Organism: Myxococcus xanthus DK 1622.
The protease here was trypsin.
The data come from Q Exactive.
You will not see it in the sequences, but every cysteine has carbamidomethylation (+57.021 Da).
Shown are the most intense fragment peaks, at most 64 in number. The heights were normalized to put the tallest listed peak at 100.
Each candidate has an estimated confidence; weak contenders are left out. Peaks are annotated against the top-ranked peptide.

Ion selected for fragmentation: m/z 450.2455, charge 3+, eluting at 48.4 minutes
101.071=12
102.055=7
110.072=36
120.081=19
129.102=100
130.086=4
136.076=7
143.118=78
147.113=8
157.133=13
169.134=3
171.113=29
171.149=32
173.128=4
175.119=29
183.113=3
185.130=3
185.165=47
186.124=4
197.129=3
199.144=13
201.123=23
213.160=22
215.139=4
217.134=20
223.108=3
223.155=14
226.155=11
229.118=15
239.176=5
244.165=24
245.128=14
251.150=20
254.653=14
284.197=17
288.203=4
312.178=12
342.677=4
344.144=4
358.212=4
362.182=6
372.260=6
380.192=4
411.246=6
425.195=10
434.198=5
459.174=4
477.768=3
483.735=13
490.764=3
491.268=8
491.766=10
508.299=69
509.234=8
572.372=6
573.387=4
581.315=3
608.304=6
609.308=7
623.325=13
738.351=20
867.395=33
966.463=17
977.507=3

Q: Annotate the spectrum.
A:
* 175.12 = y1
* 312.18 = y2
* 411.25 = y3
* 508.30 = y4
* 254.65 = y4 2+
* 623.33 = y5
* 738.35 = y6
* 867.40 = y7
* 434.20 = y7 2+
* 966.46 = y8
* 483.74 = y8 2+
* 171.11 = b2
* 284.20 = b3
* 491.27 = y4-NH3
* 425.20 = y7-H2O 2+
* 143.12 = a2
* 169.13 = internal PV-CO
* 171.15 = internal VV-CO
* 185.17 = internal LV-CO
* 197.13 = internal PV
* 199.14 = internal VV
* 201.12 = internal VE-CO
* 213.16 = internal LV
* 229.12 = internal VE
* 344.14 = internal VED
* 459.17 = internal VEDD
* 102.06 = immonium E
* 110.07 = immonium H

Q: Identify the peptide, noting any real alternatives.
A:
* GLLVVEDDPVHR (99%)
Probably mixed in: HLEEVKPFLQSIKPK, 4+, precursor 449.01. Ions: y1 147.11, y2 244.17, b2 251.15, y3 372.26, b3 380.19, b4 509.23, y5 572.37, b5 608.30